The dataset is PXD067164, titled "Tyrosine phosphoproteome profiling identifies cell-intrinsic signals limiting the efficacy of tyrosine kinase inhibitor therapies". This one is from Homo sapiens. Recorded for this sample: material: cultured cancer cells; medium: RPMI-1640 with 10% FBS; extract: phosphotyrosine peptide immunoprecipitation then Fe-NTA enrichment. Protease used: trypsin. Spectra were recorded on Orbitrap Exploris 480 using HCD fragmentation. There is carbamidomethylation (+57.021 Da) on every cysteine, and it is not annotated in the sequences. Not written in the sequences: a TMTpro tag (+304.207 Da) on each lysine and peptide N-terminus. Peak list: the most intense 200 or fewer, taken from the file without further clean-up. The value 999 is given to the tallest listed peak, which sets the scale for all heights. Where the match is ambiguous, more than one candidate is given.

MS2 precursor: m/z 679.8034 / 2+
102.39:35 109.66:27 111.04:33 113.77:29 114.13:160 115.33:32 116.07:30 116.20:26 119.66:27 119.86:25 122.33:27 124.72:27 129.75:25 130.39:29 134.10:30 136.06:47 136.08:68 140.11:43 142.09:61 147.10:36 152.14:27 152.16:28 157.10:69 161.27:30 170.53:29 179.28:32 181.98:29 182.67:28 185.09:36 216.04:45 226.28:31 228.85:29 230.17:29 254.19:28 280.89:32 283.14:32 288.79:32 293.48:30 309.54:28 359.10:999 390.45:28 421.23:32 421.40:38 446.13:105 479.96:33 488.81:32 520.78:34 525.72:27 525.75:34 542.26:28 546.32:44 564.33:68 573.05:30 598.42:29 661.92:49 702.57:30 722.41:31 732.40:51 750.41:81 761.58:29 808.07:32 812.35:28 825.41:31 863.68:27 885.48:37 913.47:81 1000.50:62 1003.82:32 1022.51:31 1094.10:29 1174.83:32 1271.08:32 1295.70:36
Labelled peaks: y2 +PY(+79.97) at 359.10 | y3 +S at 446.13 | b3 +ATS at 564.33 | b4 +W at 750.41 | b5 +Y at 913.47 | b6 +S at 1000.50 | b3-H2O at 546.32 | b4-H2O at 732.40 | a4 at 722.41 | a5 at 885.48 | SP-CO internal at 157.10 | SP internal at 185.09 | Imm-Y at 136.08 | Imm-Y(ph) at 216.04
Sequence: ATSWYSPY(+79.97), probability 0.99
Explained intensity: 47%
Observed mass: 1357.592 Da
Order not fixed by the main ion series: A1-S3, P7-Y8